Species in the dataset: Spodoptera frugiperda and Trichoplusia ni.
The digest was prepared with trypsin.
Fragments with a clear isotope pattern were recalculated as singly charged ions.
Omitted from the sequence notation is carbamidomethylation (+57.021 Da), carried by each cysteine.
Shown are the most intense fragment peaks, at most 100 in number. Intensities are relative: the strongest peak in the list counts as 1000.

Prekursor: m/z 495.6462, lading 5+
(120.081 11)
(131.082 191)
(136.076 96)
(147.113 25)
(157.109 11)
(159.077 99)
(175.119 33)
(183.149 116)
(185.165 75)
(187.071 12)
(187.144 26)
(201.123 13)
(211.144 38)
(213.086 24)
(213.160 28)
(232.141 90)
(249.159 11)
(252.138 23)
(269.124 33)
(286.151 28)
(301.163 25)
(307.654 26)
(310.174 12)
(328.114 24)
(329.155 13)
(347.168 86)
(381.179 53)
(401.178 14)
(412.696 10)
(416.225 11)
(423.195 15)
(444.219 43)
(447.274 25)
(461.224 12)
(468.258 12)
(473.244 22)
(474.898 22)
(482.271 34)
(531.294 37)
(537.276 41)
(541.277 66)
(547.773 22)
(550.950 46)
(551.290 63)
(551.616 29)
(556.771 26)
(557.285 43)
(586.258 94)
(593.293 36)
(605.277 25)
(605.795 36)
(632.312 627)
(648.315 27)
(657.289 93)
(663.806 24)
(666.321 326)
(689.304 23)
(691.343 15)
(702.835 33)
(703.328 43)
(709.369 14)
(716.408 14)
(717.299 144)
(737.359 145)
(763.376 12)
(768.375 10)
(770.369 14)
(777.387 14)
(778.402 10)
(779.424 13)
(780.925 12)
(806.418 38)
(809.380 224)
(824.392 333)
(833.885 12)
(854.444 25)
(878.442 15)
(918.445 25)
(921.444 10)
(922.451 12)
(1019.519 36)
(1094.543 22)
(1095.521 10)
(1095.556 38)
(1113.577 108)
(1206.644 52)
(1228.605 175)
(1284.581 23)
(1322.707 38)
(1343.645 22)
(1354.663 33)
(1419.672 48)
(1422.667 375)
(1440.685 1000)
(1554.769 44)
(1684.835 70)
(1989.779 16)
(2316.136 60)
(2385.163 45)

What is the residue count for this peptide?
The peptide has 22 residues.

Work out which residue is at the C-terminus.
R (arginine).

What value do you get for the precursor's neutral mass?
2473.195 Da = 5 × (m/z − 1.00728).

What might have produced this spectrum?
SAERPPADPLPDDLPRDERN(deam)GR - almost certain, 98%

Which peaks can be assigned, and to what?
a2: 131.08
y1-H2O: 157.11
b2: 159.08
y1: 175.12
int PL-CO: 183.15
int AD: 187.07
int PL: 211.14
int DP: 213.09
y2: 232.14
y4(2+): 252.14
int ER: 286.15
y5-H2O(2+): 307.65
int PDD: 328.11
y3-H2O: 329.16
y3: 347.17
int PPAD: 381.18
int RDE: 401.18
b8(2+): 412.70
a4: 416.23
b4: 444.22
b9(2+): 461.22
int DLPR: 482.27
b5: 541.28
y14(3+): 550.95
y10-H2O(2+): 605.80
y5: 632.31
y11-NH3(2+): 663.81
b7: 709.37
y13-H2O(2+): 768.38
y13(2+): 777.39
b8: 824.39
b9: 921.44
b9 iso1: 922.45
y9: 1113.58
y10: 1228.61
y12-H2O: 1422.67
y12: 1440.69
y20: 2316.14

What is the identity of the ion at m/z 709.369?
m/z: 709.369 | Ion: b7 | Description: the first 7 residues (SAERPPA), charge 1+

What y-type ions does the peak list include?
y1, y2, y3, y4, y5, y9, y10, y12, y13, y14 and y20.